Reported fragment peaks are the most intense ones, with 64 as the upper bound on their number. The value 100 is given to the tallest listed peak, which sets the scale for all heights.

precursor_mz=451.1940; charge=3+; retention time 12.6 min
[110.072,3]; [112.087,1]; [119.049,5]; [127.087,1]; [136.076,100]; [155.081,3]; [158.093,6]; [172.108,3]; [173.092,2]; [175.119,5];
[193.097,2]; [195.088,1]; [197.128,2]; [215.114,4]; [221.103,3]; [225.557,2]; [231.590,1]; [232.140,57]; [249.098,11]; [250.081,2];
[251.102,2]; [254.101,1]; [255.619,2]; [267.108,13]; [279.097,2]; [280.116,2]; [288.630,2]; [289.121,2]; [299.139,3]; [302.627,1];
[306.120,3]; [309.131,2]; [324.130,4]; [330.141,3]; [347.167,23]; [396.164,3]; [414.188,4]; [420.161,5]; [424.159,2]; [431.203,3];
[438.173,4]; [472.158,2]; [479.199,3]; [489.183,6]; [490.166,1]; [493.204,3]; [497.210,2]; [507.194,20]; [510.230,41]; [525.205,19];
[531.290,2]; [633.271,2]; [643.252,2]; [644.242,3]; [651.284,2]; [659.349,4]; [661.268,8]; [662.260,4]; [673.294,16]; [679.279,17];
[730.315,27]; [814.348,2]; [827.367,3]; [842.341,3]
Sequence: EHGNSPGYYDGR
Confidence: 99%
Mods: none
Calculated monoisotopic mass: 1350.5589 Da
Precursor mass error: +0.9 ppm
Explained intensity: 87%
Bond coverage: 10 of 11
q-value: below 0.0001
From protein: Ribulose bisphosphate carboxylase small subunit 1A, chloroplastic (RBCS-1A, P10795)
Measured neutral mass: 1350.560 Da
Order not shown by the fragments: E1-H2
Assigned peaks: imm(H) (110.07); imm(R-NH3) (112.09); internal PG-CO (127.09); imm(Y) (136.08); internal PG (155.08); y1-NH3 (158.09); y1 (175.12); internal HG (195.09); y2-NH3 (215.11); y2 (232.14); b2-H2O (249.10); internal YD-CO (251.10); b5-H2O 2+ (254.10); y4 2+ (255.62); b2 (267.11); internal YD (279.10); b6-H2O 2+ (302.63); b3-H2O (306.12); internal HGN (309.13); b3 (324.13); y3-NH3 (330.14); y3 (347.17); internal HGNS (396.16); y7 2+ (414.19); b4-H2O (420.16); b4 (438.17); y4-NH3 (493.20); a5 (497.21); b5-H2O (507.19); y4 (510.23); b5 (525.21); a7 (651.28); b7-H2O (661.27); y5 (673.29); b7 (679.28); y6 (730.32); a8 (814.35); y7 (827.37); b8 (842.34)

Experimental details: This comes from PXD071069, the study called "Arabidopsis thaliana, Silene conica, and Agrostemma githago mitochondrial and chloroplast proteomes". Experimental condition: organism: Arabidopsis thaliana; strain: Col-0; material: purified chloroplasts from rosette leaves; time: about 9 weeks after sowing; medium: potting mix, short day (10 h light); extract: PreOmics iST lysis, S-trap tryptic digest. Proteins were digested with trypsin. Peptides were fragmented with HCD and the spectra were recorded on Q Exactive HF.